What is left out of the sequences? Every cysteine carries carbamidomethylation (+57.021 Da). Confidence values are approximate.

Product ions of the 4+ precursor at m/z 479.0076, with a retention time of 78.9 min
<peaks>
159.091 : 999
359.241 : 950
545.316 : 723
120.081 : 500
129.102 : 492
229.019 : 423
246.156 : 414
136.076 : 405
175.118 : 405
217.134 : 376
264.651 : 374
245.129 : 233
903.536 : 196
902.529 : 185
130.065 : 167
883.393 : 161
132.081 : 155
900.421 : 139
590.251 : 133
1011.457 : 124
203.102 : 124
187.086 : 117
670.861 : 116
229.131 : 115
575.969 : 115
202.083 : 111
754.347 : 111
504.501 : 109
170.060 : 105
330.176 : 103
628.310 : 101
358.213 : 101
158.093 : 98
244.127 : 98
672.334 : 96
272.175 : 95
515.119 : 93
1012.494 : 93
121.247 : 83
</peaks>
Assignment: KSNYNFEKPFLWLAR
Confidence in the match: confident, 99%
Modifications: none | Molecular formula: C92H133N23O22 | Bonds covered: 9 of 14 | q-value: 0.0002 | From protein: GTP-binding nuclear protein Ran (RAN, P62826) | Measured neutral mass: 1912.001 Da
Ion assignments: 175.12 -> y(1), 246.16 -> y(2), 359.24 -> y(3), 545.32 -> y(4), 902.53 -> y(7), 330.18 -> b(3), 754.35 -> b(6), 883.39 -> b(7), 628.31 -> b(10)++, 158.09 -> y(1)-NH3, 229.13 -> y(2)-NH3, 264.65 -> y(4)-NH3++, 590.25 -> b(5)-NH3, 202.08 -> SN internal, 217.13 -> PF-CO internal, 245.13 -> PF internal, 358.21 -> PFL internal, 120.08 -> Imm-F, 136.08 -> Imm-Y, 159.09 -> Imm-W, 903.54 -> y(7) iso1

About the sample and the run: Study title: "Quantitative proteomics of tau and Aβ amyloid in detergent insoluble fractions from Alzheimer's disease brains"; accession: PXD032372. Derived from Homo sapiens. Proteins were cut into peptides with Lys-N. Fragmentation: HCD; instrument: Orbitrap Eclipse.